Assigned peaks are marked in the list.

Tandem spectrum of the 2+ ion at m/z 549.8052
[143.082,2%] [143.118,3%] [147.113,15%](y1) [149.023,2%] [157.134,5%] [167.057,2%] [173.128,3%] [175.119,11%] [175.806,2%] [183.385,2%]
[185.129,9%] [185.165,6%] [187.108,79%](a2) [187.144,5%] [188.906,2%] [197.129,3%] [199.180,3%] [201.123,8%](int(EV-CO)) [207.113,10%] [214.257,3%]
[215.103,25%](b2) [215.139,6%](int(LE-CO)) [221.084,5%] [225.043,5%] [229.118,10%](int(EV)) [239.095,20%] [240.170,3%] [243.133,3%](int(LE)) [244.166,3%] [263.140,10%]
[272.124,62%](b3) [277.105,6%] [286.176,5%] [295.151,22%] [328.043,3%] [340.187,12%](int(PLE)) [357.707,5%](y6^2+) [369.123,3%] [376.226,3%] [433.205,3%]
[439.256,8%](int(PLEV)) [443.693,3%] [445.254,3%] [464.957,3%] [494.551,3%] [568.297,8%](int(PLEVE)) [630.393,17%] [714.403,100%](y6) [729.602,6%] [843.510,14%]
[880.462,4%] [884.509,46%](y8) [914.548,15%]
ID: DVGLPLEVEK (0.90)
PTMs: none; Formula: C49H83N11O17; Calculated mass: 1097.5968 Da; Matched intensity: 63%; Backbone bonds with an ion: 4 of 9; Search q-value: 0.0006; Organism: Mus musculus

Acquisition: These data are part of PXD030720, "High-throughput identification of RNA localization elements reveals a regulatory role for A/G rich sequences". The sample was prepared from Mus musculus. Recorded for this sample: material: RNA pull-down eluate from differentiated neuronal cell lysate; extract: desthiobiotinylated RNA affinity purification. Protein cleavage by trypsin. Mass spectrometer used: Q Exactive HF. Charge deconvolution was applied to those fragments whose charge was readable.